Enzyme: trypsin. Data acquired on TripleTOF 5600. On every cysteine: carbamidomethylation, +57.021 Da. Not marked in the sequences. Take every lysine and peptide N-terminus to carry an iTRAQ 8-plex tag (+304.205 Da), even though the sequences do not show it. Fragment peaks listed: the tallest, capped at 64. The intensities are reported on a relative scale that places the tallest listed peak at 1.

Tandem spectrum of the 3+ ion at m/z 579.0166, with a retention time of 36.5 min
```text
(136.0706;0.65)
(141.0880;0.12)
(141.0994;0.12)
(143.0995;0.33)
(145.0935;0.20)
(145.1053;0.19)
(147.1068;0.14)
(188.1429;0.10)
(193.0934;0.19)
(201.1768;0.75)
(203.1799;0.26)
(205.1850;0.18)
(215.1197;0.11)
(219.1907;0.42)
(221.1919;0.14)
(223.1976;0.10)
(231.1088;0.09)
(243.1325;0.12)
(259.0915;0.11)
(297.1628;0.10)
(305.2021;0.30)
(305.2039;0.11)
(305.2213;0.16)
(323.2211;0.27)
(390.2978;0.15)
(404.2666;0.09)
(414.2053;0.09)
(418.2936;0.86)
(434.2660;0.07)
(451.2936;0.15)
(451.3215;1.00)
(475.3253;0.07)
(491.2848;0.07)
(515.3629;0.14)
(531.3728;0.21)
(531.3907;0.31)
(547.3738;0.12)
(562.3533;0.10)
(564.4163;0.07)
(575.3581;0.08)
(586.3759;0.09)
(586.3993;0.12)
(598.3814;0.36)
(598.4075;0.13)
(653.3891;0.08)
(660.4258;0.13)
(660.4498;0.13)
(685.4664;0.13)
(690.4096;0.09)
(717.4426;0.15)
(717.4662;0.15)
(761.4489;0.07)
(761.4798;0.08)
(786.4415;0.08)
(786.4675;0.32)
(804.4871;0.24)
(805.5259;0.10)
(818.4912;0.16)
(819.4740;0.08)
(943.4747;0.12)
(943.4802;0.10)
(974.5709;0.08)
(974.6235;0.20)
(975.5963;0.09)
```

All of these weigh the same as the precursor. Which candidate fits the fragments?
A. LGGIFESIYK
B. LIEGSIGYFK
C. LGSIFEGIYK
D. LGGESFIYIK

B fits best. Matched b and y ions per candidate: 3 for A, 9 for B, 4 for C and 3 for D.

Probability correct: 99%
Peak identities:
390.2978 a1
418.2936 b1
451.3215 y1
531.3728 b2
598.3814 y2
660.4258 b3
717.4426 b4
761.4489 y3
786.4675 b5-H2O
804.4871 b5
974.5709 b7